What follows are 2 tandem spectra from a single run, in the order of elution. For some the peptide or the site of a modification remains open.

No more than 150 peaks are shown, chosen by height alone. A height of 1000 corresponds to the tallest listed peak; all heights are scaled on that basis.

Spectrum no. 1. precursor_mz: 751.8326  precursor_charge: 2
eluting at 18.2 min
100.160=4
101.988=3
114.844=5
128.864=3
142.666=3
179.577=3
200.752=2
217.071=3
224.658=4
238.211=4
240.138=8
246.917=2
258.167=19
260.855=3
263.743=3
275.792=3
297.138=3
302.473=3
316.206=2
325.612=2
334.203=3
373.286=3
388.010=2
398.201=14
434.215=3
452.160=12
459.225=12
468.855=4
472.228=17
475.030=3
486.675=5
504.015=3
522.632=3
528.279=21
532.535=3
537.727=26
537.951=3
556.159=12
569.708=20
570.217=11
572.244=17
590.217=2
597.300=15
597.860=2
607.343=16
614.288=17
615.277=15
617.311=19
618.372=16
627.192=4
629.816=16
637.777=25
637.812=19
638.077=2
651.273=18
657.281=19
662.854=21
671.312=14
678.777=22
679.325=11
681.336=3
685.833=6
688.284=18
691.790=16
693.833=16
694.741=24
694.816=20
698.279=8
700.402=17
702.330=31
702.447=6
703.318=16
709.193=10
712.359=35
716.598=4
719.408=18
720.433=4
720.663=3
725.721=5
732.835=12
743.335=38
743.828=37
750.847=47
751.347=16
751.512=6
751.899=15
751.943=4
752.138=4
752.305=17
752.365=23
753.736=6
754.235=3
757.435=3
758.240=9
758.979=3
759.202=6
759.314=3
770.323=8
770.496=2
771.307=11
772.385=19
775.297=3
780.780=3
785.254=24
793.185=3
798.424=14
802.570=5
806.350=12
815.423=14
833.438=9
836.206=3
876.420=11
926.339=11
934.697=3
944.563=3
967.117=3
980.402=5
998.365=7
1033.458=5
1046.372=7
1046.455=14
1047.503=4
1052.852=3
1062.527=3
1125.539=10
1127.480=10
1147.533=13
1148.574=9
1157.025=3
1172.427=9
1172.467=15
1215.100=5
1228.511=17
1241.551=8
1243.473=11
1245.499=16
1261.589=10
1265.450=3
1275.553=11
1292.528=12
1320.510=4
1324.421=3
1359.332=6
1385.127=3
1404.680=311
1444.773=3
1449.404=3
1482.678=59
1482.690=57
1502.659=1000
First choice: KENSMDTAS(ph)QAIK - favoured or KENSMDT(ph)ASQAIK - outside chance
Protein: Suppressor of IKBKE 1 (SIKE1, Q9BRV8)
What each peak is (top candidate): 1245.499 y11; 459.225 b4; 806.350 b7 +MDT; 1172.427 b10 +AS(ph)Q; 1243.473 b11 +A; 678.777 b12²⁺ +I; 679.325 y6-H2O; 700.402 y7-H3PO4; 815.423 y8-H3PO4; 1147.533 y11-H3PO4; 1228.511 y11-NH3; 240.138 b2-H2O; 572.244 b5-H2O; 537.727 b10-H3PO4²⁺; 743.335 p-NH3²⁺; 1502.659 p

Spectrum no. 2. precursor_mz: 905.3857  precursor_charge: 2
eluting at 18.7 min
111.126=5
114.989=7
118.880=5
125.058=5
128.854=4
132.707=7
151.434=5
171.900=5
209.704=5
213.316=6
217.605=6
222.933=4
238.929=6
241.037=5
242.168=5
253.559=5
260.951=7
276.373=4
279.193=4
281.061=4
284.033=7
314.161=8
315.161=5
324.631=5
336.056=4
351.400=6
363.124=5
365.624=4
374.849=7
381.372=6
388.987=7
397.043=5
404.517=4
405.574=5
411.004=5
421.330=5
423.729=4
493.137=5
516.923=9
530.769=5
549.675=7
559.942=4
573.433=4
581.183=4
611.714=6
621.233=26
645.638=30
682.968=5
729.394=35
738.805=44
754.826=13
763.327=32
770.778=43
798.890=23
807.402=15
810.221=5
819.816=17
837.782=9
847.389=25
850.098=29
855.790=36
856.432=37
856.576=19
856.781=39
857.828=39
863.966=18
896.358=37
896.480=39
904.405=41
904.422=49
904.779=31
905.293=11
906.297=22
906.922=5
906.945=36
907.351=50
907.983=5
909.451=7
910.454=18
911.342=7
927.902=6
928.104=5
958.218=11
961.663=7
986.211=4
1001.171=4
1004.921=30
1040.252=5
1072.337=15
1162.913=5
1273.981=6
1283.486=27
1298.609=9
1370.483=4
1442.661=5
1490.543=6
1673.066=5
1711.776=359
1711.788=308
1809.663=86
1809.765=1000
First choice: NS(ph)PNNM(ox)SLSNQPGTPR - outside chance or NSPNNM(ox)S(ph)LSNQPGTPR - outside chance
What each peak is (top candidate): 856.432 y8; 493.137 b4; 1283.486 b11; 1809.765 p

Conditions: The sample was sourced from Homo sapiens. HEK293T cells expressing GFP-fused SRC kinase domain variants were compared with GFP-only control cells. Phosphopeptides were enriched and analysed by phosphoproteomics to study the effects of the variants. Conditions of this sample: strain: HEK293T; material: cell lysate; extract: TiO2 phosphopeptide enrichment; genotype: GFP only (control). Digestion of the proteins employed trypsin.